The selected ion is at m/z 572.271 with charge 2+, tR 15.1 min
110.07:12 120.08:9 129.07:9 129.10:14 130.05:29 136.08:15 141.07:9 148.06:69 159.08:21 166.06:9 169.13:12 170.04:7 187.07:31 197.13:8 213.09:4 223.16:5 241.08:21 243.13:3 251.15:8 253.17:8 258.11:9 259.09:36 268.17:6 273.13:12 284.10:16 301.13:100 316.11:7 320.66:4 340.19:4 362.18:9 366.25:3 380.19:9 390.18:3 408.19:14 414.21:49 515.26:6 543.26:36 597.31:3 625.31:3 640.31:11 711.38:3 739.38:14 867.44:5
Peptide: YHIEPVAGEE, 99%
PTMs: none
Molecular formula: C51H74N12O18
Calculated mass: 1142.5244 Da
Share of listed intensity explained: 81%
Bond coverage: 7 of 9
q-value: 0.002
Neutral mass: 1142.527 Da
Order taken from the database: Y1-H2, A7-G8
Assignments:
110.07 12 H immonium
120.08 9 ?
129.07 9 AG internal
129.10 14 ?
130.05 29 y1-H2O
136.08 15 Y immonium
141.07 9 ?
148.06 69 y1
159.08 21 GE-CO internal
166.06 9 ?
169.13 12 PV-CO internal
170.04 7 ?
187.07 31 GE internal
197.13 8 PV internal
213.09 4 ?
223.16 5 HI-CO internal
241.08 21 ?
243.13 3 IE internal
251.15 8 HI internal
253.17 8 ?
258.11 9 AGE internal
259.09 36 y2-H2O
268.17 6 PVA internal
273.13 12 a2
284.10 16 ?
301.13 100 b2
316.11 7 y3-H2O
320.66 4 b5²⁺
340.19 4 IEP internal
362.18 9 HIE-H2O internal
366.25 3 ?
380.19 9 HIE internal
390.18 3 ?
408.19 14 ?
414.21 49 b3
515.26 6 a4
543.26 36 b4
597.31 3 ?
625.31 3 ?
640.31 11 b5
711.38 3 a6
739.38 14 b6
867.44 5 b8

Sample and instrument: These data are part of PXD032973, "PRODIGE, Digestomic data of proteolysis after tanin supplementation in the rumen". The sample originates from Medicago x varia. The study examines how tannin supplementation affects the fate of dietary alfalfa protein along the ruminant digestive tract, using a dynamic in vitro digester under controlled conditions. Peptides and proteins released during digestion were identified by high-resolution LC-MS/MS with label-free quantitation. Undigested sample; no protease applied.